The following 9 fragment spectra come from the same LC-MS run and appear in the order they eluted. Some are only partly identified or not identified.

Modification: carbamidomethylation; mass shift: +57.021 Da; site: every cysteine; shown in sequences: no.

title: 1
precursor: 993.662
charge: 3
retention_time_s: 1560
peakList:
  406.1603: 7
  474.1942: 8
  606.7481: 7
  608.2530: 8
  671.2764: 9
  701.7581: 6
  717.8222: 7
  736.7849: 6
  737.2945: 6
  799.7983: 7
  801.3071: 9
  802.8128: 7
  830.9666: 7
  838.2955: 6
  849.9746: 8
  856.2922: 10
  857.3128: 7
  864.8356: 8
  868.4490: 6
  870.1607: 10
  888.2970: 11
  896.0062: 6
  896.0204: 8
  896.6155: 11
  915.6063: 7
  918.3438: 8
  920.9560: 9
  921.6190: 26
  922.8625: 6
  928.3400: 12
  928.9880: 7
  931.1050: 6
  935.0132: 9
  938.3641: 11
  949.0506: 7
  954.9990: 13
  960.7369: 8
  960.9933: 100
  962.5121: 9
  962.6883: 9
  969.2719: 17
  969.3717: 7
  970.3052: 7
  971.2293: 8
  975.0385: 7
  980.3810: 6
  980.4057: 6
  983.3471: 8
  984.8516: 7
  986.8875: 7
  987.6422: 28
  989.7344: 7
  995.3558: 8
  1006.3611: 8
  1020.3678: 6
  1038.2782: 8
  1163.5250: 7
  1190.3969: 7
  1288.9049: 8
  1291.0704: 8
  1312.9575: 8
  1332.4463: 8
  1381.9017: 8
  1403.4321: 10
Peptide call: AFGES(ph)S(ph)TES(ph)DEEEEEGCGHTHCVR [0.35] or AFGES(ph)ST(ph)ES(ph)DEEEEEGCGHTHCVR [0.15] or AFGES(ph)S(ph)T(ph)ESDEEEEEGCGHTHCVR [0.10] or AFGESS(ph)T(ph)ES(ph)DEEEEEGCGHTHCVR [0.05]
Same sequence; the site is what is uncertain.
Precursor neutral mass: 2977.964 Da
Interpreted peaks for the first candidate:
m/z 960.9933: precursor-H3PO4³⁺
m/z 987.6422: precursor-H2O³⁺
m/z 969.2719: b8
m/z 920.9560: y22³⁺
m/z 671.2764: y11²⁺
m/z 864.8356: y14²⁺
m/z 1038.2782: b9-H3PO4
m/z 474.1942: b5-H3PO4
m/z 606.7481: y10²⁺

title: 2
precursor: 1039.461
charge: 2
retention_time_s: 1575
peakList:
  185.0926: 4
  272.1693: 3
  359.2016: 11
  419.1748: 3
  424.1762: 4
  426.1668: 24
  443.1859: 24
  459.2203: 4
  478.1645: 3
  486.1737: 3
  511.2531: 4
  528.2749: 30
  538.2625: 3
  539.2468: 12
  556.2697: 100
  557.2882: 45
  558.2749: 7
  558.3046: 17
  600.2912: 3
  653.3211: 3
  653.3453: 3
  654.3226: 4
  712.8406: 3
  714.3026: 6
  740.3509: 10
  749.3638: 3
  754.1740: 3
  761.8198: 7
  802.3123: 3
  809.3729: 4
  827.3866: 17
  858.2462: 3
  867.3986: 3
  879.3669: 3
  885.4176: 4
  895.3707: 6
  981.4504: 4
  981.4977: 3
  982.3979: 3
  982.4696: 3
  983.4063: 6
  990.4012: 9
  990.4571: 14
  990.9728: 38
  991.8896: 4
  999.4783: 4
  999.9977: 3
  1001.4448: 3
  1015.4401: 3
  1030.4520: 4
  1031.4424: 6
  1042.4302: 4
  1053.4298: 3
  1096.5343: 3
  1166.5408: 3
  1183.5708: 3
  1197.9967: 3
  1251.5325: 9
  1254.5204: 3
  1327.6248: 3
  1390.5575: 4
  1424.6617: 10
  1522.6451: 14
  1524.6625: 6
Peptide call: PSSGNIPSSPTASGGGS(ph)PTSPR [0.80] or PSSGNIPSSPTASGGGSPT(ph)SPR [0.10] or PSSGNIPSSPTASGGGSPTS(ph)PR [0.05]
Same sequence; the site is what is uncertain.
Protein's organism: Homo sapiens
Precursor neutral mass: 2076.907 Da
Interpreted peaks for the first candidate:
m/z 556.2697: b6
m/z 528.2749: a6
m/z 443.1859: b5
m/z 426.1668: b5-NH3
m/z 827.3866: b9
m/z 1522.6451: y16
m/z 990.4571: precursor-H3PO4²⁺
m/z 539.2468: b6-NH3
m/z 359.2016: y3
m/z 1424.6617: y16-H3PO4
m/z 740.3509: b8
m/z 1251.5325: y13
m/z 761.8198: y16²⁺
m/z 895.3707: y9
m/z 1030.4520: precursor-H2O²⁺
m/z 809.3729: b9-H2O
m/z 185.0926: b2
m/z 272.1693: y2
m/z 1096.5343: b12
m/z 712.8406: y16-H3PO4²⁺
m/z 1166.5408: b13-NH3
m/z 1053.4298: y11
m/z 653.3211: b7
m/z 538.2625: b6-H2O
m/z 982.3979: y10
m/z 1327.6248: y15-H3PO4
m/z 1183.5708: b13

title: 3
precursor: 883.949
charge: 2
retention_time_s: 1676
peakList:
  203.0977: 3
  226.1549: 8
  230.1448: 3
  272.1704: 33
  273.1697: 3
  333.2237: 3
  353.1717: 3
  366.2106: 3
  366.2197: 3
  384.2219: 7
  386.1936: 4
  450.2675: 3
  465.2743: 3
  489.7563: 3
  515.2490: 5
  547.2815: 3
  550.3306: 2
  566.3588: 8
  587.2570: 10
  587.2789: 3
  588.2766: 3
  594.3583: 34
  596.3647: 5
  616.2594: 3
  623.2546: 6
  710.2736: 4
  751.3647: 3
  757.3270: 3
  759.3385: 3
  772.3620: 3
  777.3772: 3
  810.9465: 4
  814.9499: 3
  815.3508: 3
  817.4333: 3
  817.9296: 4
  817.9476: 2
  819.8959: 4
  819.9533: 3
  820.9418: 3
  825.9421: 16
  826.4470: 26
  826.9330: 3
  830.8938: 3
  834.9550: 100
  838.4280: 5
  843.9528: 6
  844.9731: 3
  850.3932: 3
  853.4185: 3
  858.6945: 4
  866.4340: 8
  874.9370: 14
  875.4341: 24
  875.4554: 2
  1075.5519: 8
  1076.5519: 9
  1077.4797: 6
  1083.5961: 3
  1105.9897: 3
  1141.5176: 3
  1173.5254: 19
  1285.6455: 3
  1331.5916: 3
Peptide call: KPGTPLPPPATSPSS(ph)PR [0.90] or KPGTPLPPPATSPS(ph)SPR [0.05]
Same sequence; the site is what is uncertain.
Modifications: phosphorylation on S15
Chemical formula: C75H124N21O26P
Bond coverage: 6 of 16
Protein's organism: Homo sapiens
Precursor neutral mass: 1765.883 Da
Interpreted peaks for the first candidate:
m/z 834.9550: precursor-H3PO4²⁺
m/z 594.3583: b6
m/z 272.1704: y2
m/z 875.4341: precursor-NH3²⁺
m/z 1173.5254: y11
m/z 874.9370: precursor-H2O²⁺
m/z 1076.5519: y11-H3PO4 13C
m/z 1075.5519: y11-H3PO4
m/z 226.1549: b2
m/z 384.2219: b4
m/z 623.2546: y5
m/z 819.8959: y16²⁺
m/z 489.7563: y10-H3PO4²⁺
m/z 366.2106: b4-H2O

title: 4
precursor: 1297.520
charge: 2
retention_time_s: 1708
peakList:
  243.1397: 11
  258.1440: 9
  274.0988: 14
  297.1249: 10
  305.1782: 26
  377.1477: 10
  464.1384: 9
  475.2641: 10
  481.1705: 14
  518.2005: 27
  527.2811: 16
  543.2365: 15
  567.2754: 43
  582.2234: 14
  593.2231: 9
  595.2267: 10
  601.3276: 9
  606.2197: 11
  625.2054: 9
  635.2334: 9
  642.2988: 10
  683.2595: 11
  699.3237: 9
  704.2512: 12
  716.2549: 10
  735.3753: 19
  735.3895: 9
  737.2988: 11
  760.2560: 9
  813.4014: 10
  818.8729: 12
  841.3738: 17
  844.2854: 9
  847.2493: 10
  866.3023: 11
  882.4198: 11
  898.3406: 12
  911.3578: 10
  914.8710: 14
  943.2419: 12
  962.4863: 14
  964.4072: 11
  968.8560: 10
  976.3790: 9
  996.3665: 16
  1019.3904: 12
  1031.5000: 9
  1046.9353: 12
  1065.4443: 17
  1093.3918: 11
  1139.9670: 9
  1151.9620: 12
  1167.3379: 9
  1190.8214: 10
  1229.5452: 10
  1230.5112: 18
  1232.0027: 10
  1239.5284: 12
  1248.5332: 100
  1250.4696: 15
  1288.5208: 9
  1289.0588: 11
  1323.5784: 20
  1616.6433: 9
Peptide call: VIENADGS(ph)EEETDTRDADFN(deam)GTK [0.40]
Precursor neutral mass: 2593.025 Da
Interpreted peaks:
m/z 1248.5332: precursor-H3PO4²⁺
m/z 567.2754: y5
m/z 305.1782: y3
m/z 1323.5784: y12-H2O
m/z 527.2811: b5
m/z 274.0988: N(deam)GT internal
m/z 642.2988: b6
m/z 699.3237: b7
m/z 1288.5208: precursor-H2O²⁺

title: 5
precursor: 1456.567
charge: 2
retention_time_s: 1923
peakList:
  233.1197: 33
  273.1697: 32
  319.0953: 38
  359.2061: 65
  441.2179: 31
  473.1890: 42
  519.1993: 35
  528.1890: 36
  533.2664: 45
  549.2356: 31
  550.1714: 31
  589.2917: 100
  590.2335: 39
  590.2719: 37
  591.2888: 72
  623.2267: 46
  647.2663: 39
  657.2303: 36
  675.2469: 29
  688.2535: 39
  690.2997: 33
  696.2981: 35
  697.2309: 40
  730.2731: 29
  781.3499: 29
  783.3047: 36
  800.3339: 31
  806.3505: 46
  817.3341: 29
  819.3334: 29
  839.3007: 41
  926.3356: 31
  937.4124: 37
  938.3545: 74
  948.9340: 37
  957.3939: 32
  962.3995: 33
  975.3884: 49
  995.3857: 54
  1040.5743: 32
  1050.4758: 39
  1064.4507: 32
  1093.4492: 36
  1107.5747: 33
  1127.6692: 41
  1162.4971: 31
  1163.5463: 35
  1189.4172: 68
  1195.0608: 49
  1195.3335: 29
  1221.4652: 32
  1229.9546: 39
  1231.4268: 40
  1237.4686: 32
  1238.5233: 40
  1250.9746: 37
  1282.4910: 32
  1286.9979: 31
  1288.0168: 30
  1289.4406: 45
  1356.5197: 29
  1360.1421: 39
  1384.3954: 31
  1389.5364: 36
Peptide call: SISQSSTDSYSSAASYTDSS(ph)DDETSPR at M+1 [0.35] or SISQSSTDSYSSAASYTDS(ph)SDDETSPR at M+1 [0.10]
Same sequence; the site is what is uncertain.
Precursor neutral mass: 2911.119 Da (M+1 peak)
Interpreted peaks for the first candidate:
m/z 589.2917: y5
m/z 359.2061: y3
m/z 975.3884: y9-H3PO4
m/z 806.3505: b8
m/z 1289.4406: y11
m/z 590.2719: b6
m/z 819.3334: y7

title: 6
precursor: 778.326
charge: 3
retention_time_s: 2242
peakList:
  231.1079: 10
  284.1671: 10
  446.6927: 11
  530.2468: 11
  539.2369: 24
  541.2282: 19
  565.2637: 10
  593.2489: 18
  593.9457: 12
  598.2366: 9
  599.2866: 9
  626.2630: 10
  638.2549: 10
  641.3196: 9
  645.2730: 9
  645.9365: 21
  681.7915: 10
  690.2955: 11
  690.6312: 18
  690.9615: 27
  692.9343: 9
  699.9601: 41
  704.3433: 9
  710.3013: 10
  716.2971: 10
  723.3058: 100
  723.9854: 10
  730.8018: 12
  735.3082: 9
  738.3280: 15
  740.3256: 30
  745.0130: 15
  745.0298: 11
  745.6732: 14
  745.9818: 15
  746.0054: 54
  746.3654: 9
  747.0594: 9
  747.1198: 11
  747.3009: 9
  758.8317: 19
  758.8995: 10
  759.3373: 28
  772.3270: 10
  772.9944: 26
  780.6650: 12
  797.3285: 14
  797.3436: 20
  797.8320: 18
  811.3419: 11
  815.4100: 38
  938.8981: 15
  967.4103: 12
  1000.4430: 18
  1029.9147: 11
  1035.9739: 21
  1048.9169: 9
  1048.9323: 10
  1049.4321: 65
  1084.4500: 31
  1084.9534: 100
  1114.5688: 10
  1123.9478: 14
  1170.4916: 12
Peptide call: RLSTEHS(ph)SVSEYHPADGYAF [0.15] or RLSTEHSS(ph)VSEYHPADGYAF [0.15] or RLSTEHSSVSEY(ph)HPADGYAF [0.10] or RLS(ph)TEHSSVSEYHPADGYAF [0.05]
Same sequence; the site is what is uncertain.
Precursor neutral mass: 2331.956 Da
Interpreted peaks for the first candidate:
m/z 1084.4500: b19²⁺
m/z 740.3256: y7
m/z 539.2369: b9²⁺
m/z 797.3436: b13²⁺
m/z 938.8981: b16²⁺
m/z 745.6732: precursor-H3PO4³⁺
m/z 967.4103: b17²⁺
m/z 772.3270: precursor-H2O³⁺
m/z 1048.9323: b18²⁺

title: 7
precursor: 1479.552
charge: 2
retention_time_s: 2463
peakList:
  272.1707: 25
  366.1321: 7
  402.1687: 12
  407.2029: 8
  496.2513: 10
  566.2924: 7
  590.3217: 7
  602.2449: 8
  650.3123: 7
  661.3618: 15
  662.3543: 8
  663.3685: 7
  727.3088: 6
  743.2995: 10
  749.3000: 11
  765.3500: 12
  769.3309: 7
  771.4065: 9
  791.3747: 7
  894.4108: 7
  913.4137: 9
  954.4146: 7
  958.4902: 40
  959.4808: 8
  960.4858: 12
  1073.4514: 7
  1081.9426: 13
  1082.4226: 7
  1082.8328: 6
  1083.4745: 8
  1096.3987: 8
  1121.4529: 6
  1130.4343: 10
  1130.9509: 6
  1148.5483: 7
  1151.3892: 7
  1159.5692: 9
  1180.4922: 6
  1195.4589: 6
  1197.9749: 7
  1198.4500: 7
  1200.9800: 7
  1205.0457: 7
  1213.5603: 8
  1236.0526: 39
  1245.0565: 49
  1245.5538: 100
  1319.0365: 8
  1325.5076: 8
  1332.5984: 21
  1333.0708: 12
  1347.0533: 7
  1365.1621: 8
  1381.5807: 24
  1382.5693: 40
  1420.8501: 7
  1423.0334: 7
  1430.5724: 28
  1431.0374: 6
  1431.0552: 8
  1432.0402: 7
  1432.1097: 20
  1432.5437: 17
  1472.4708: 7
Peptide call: VIGQDHDFS(ph)ES(ph)S(ph)EEEAPAEASSGALR [0.40]
Precursor neutral mass: 2957.089 Da
Interpreted peaks:
m/z 958.4902: y10
m/z 1430.5724: precursor-H3PO4²⁺
m/z 661.3618: y7
m/z 765.3500: b7
m/z 894.4108: b8-H2O
m/z 590.3217: y6

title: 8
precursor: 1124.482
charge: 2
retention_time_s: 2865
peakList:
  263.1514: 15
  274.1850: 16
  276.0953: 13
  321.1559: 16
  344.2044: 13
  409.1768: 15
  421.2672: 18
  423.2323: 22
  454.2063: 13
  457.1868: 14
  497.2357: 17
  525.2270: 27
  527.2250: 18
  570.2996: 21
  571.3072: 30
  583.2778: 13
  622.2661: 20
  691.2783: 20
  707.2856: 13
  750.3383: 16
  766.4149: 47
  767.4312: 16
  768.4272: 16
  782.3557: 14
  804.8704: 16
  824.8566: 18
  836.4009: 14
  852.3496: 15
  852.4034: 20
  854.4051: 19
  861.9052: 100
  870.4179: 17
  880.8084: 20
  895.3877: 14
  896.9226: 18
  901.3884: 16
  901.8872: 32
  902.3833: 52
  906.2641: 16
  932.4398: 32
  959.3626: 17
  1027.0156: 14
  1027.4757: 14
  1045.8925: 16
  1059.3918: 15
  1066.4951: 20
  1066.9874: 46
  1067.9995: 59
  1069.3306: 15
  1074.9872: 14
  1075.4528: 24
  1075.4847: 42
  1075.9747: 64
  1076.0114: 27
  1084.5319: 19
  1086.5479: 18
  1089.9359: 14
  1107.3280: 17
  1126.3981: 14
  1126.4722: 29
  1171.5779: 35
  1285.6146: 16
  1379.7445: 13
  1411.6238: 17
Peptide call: GTEAS(ph)PPQN(deam)NSGSSSPVFTFR [0.70] or GTEAS(ph)PPQNNSGSSSPVFTFR at M+1 [0.10] or GTEAS(ph)PPQ(deam)NNSGSSSPVFTFR [0.05]
Deamidation and a 13C precursor both add about 1 Da.
Protein's organism: Homo sapiens
Precursor neutral mass: 2246.949 Da
Interpreted peaks for the first candidate:
m/z 861.9052: y16²⁺
m/z 766.4149: y6
m/z 1075.4847: precursor-H3PO4²⁺
m/z 1171.5779: y11
m/z 525.2270: b6-H3PO4
m/z 423.2323: y3
m/z 570.2996: y4
m/z 1084.5319: y10
m/z 1285.6146: y12
m/z 750.3383: b8-H3PO4
m/z 804.8704: y15-NH3²⁺
m/z 1059.3918: b10-H2O

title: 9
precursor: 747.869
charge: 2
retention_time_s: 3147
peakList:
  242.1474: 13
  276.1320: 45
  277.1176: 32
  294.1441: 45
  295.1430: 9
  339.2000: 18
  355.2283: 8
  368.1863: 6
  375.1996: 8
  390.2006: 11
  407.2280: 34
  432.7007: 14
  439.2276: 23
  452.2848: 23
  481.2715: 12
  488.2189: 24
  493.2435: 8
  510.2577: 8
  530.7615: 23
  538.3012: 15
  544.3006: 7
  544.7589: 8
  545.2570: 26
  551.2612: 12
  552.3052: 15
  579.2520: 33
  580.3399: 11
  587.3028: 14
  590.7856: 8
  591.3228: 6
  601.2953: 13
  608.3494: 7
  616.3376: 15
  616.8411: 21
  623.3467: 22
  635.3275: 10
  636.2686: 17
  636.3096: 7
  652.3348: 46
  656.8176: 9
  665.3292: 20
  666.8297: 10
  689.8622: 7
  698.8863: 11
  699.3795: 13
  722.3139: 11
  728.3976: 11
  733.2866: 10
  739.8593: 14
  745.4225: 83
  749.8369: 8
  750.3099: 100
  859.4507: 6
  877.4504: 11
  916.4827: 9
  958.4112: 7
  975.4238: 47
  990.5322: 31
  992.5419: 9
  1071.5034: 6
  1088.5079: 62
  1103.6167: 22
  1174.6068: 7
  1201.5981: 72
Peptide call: SKS(ph)PVGNPQLIQF [0.85] or S(ph)KSPVGNPQLIQF [0.15]
Same sequence; the site is what is uncertain.
Modifications: phosphorylation on S3
Chemical formula: C64H104N17O22P
Bond coverage: 7 of 12
Protein's organism: Homo sapiens
Precursor neutral mass: 1493.723 Da
Specificity: one end was not made by the enzyme
Interpreted peaks for the first candidate:
m/z 750.3099: b7
m/z 745.4225: y6
m/z 1201.5981: b11
m/z 1088.5079: b10
m/z 975.4238: b9
m/z 652.3348: b7-H3PO4
m/z 276.1320: y2-H2O
m/z 294.1441: y2
m/z 407.2280: y3
m/z 579.2520: b5
m/z 277.1176: y2-NH3
m/z 990.5322: b10-H3PO4
m/z 488.2189: b9²⁺
m/z 439.2276: b9-H3PO4²⁺
m/z 452.2848: PQLI internal
m/z 1103.6167: b11-H3PO4
m/z 616.8411: b12-H3PO4²⁺ 13C
m/z 665.3292: b12²⁺
m/z 339.2000: PQL internal
m/z 636.2686: b6
m/z 538.3012: b6-H3PO4
m/z 552.3052: b11-H3PO4²⁺
m/z 616.3376: b12-H3PO4²⁺
m/z 242.1474: QL internal
m/z 601.2953: b11²⁺
m/z 481.2715: b5-H3PO4
m/z 580.3399: PQLIQ internal
m/z 390.2006: y3-NH3
m/z 877.4504: b9-H3PO4
m/z 698.8863: precursor-H3PO4²⁺
m/z 728.3976: y6-NH3
m/z 733.2866: b7-NH3
m/z 656.8176: b12-NH3²⁺
m/z 916.4827: y8
m/z 375.1996: b8-H3PO4²⁺
m/z 544.7589: b10²⁺
m/z 958.4112: b9-NH3

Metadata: The biological source of the sample is Homo sapiens. The proteins were cleaved with trypsin. The spectra were recorded on autoflex.